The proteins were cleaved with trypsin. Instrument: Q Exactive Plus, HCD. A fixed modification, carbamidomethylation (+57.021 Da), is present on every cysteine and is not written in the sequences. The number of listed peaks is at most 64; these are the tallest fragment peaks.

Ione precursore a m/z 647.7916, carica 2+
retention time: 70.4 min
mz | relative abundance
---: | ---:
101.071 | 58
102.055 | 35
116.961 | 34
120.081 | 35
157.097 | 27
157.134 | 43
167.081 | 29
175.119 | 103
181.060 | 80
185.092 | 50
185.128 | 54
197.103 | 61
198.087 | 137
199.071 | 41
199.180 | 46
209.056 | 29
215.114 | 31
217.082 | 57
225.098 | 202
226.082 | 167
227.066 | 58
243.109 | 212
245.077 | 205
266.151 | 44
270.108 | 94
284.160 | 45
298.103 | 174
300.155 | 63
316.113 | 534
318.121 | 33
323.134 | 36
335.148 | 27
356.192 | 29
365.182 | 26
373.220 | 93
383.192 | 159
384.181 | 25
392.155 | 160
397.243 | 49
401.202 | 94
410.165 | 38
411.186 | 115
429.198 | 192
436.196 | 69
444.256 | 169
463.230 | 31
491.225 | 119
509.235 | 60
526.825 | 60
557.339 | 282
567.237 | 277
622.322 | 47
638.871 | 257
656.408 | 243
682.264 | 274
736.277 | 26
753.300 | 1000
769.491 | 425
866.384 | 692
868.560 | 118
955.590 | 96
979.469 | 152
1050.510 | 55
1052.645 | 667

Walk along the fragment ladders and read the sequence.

The precursor ion at m/z 647.7916 carries charge 2+, so its neutral mass is 1293.569 Da.

The y series is read from the C-terminus and starts from water plus a proton (19.018):
y1 175.119: +156.101 = R
y2 335.148: +160.029 = C(+57.02)
y3 436.196: +101.048 = T
y4 567.237: +131.041 = M
y5 682.264: +115.027 = D
y6 753.300: +71.036 = A
y7 866.384: +113.084 = L/I
y8 979.469: +113.085 = L/I
y9 1050.510: +71.041 = A
From the final y ion to the full peptide (MH+): 244.07 = a gap consistent with D + E

b series, N-terminal residue first, counted from a proton (1.007):
b2 245.077: +244.070 = a gap consistent with D + E, or M(+15.99) + P
b3 316.113: +71.036 = A
b4 429.198: +113.085 = L/I

Reading, N- to C-terminus: [244.070 Da]ALLADMTCR (unresolved stretches are given as masses). Mass does not tell L from I, so L stands for either.

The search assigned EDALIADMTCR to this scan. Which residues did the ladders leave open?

ED accounts for the 244.070 gap (calc. 244.070).
The peptide's calculated mass is 1293.569 Da.

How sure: near certain
Fragment annotation:
a_1 102.055
int AL-CO 157.134
y_1 175.119
int AL 185.128
a_2 217.082
b_2-H2O 227.066
b_2 245.077
b_3-H2O 298.103
int DAL 300.155
b_3 316.113
y_2-NH3 318.121
y_2 335.148
a_4 401.202
b_4-H2O 411.186
b_4 429.198
y_3 436.196
y_4 567.237
y_5 682.264
y_6-NH3 736.277
y_6 753.300
y_7 866.384
y_8 979.469
y_9 1050.510